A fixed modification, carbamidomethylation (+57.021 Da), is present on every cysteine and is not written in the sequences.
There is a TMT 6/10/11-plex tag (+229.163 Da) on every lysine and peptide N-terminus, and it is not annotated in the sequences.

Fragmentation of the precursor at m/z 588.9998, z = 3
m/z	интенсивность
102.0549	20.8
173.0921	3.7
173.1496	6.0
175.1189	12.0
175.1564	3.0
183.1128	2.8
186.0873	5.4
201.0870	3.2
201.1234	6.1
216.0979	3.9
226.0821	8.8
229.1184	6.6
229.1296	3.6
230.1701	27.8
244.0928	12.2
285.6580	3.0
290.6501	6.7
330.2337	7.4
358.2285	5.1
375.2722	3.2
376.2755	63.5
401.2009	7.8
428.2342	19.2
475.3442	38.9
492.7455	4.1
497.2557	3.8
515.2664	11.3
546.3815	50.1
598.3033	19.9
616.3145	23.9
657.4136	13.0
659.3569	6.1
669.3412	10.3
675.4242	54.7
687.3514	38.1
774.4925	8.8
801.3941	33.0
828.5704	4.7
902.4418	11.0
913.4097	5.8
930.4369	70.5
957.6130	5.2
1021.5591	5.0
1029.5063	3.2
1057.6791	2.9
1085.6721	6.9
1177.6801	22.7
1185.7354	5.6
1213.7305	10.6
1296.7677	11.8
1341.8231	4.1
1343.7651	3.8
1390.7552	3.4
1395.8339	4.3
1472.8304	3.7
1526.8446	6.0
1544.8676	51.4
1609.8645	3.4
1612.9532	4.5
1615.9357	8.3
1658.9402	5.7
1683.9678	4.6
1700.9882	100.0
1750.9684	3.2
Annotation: 175.1189 is y1, 358.2285 is b1, 828.5704 is b3, 957.6130 is b4, 1085.6721 is b5, 1213.7305 is b6, 1343.7651 is y9-CH4SO, 1296.7677 is b7-CH4SO, 1395.8339 is b8-CH4SO, 330.2337 is a1, 1057.6791 is a5, 1185.7354 is a6, 102.0549 is immonium E, 230.1701 is intact tag
Proposed peptide: QLKEQQM(+15.99)VMR (prob. 0.65) / QLKEQQMVM(+15.99)R (prob. 0.25)
The peaks do not settle the modification site.
Precursor neutral mass: 1763.978 Da

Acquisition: The material is from Homo sapiens. Enzyme: trypsin. The instrument in this experiment was Q Exactive HF-X. Fragment m/z values are singly charged equivalents where a charge could be assigned, and as recorded otherwise.